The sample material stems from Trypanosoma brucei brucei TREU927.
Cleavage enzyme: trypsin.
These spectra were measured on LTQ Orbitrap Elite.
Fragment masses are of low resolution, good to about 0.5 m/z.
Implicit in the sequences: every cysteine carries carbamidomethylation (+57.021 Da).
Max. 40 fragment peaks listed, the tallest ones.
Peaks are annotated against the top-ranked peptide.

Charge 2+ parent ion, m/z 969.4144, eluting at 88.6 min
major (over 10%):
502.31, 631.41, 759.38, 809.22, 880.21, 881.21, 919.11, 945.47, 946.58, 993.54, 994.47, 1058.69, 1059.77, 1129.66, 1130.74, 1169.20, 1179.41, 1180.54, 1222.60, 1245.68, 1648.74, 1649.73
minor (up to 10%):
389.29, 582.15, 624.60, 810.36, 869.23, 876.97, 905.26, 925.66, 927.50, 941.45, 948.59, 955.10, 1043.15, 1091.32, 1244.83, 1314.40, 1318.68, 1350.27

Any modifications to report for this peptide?
Yes, the peptide bears cyclisation to pyroglutamate on the N-terminus.

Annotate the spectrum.
y3 +VDR 389.29; y4 +L 502.31; y5 +E 631.41; y6 +Q 759.38; y7 +W 945.47; y8 +I 1058.69; y9 +A 1129.66; y10 +D 1244.83; b6 809.22; b7 +A 880.21; b8 +I 993.54; b9 +W 1179.41; b13 1648.74; y7-H2O 927.50; b6 13C 810.36; b7 13C 881.21; y7 13C 946.58; b8 13C 994.47; b9 13C 1180.54; b13 13C 1649.73

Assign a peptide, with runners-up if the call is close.
  (pyro)-QFDCCDAIWQELVDR 99%